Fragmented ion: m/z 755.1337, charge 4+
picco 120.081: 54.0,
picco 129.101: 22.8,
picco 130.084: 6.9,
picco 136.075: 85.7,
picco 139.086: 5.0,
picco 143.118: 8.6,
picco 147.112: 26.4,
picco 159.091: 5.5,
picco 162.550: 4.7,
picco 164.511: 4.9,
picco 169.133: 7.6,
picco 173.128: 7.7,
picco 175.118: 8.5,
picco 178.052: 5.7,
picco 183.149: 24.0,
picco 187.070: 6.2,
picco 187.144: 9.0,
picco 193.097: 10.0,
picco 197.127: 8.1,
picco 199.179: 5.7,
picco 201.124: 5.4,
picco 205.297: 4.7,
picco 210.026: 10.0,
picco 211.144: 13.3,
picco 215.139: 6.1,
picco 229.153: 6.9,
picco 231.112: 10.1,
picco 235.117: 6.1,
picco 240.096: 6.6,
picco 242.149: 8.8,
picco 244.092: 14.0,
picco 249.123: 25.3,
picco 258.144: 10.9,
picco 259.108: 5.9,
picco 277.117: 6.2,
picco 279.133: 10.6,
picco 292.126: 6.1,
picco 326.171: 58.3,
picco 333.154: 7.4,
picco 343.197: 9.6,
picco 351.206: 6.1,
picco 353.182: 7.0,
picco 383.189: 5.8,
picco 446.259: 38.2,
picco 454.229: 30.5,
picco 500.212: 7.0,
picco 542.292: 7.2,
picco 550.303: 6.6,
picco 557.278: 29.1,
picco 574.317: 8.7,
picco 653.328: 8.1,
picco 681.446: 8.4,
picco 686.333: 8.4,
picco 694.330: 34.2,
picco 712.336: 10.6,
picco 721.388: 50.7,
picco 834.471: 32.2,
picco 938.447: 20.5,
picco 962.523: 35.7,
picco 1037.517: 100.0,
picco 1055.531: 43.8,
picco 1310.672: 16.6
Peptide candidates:
- EFANIHPFVPLDQAQGYQQLFQGLEK | fairly high
PTMs: none; Calculated mass: 3016.5083 Da; Neutral mass: 3016.506 Da
Ion assignments: 120.081 -> immonium F | 129.101 -> y1-H2O | 130.084 -> y1-NH3 | 136.075 -> immonium Y | 147.112 -> y1 | 169.133 -> internal-VP-CO | 183.149 -> internal-PL-CO | 197.127 -> internal-VP | 211.144 -> internal-PL | 235.117 -> internal-HP | 242.149 -> internal-QL | 244.092 -> internal-DQ | 249.123 -> a2 | 258.144 -> y2-H2O | 259.108 -> b2-H2O | 277.117 -> b2 | 292.126 -> internal-YQ | 326.171 -> internal-PLD | 333.154 -> internal-FAN | 446.259 -> y4 | 454.229 -> internal-PLDQ | 557.278 -> b5-H2O | 574.317 -> y5 | 694.330 -> b6-H2O | 712.336 -> b6 | 721.388 -> y6 | 834.471 -> y7 | 938.447 -> b8-H2O | 962.523 -> y8 | 1037.517 -> b9-H2O | 1055.531 -> b9 | 1310.672 -> y11

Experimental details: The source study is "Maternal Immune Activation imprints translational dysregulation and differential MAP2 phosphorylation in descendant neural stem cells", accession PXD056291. Source species: Mus musculus. Sample conditions: material: neural stem cell line from fetal forebrain. The protease used was trypsin. The instrument was Q Exactive.